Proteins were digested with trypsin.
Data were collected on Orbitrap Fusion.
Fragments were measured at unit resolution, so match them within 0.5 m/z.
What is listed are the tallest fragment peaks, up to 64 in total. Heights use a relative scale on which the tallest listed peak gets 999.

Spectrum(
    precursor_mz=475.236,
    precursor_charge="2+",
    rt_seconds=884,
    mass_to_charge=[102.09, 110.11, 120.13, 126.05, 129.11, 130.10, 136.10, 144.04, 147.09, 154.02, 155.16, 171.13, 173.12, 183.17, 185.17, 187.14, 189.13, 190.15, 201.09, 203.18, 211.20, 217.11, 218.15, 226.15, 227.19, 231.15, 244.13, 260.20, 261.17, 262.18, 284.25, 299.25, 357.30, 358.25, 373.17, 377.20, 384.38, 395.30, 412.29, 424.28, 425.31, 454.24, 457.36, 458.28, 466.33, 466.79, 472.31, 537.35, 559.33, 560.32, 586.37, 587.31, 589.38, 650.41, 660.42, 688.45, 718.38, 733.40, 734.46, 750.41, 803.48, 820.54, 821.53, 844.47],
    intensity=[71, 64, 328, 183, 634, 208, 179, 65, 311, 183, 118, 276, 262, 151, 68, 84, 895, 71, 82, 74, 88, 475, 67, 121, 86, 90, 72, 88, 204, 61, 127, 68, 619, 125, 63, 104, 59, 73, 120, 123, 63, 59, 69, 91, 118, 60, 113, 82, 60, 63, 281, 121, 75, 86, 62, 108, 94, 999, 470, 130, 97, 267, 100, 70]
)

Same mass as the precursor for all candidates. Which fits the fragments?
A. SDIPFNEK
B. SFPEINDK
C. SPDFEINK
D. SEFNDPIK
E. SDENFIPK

Best fit: D
Matching the b and y ions to the spectrum gives 5 for A, 5 for B, 5 for C, 8 for D and 5 for E.

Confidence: 0.99
Peak annotations: 120.13 (immonium F), 129.11 (y1-18), 147.09 (y1), 189.13 (a2), 217.11 (b2), 260.20 (y2), 357.30 (y3), 358.25 (y3 iso1), 454.24 (y4-18), 466.33 (p-18(2+)), 472.31 (y4), 586.37 (y5), 587.31 (y5 iso1), 733.40 (y6), 734.46 (y6 iso1), 803.48 (b7), 844.47 (y7-18)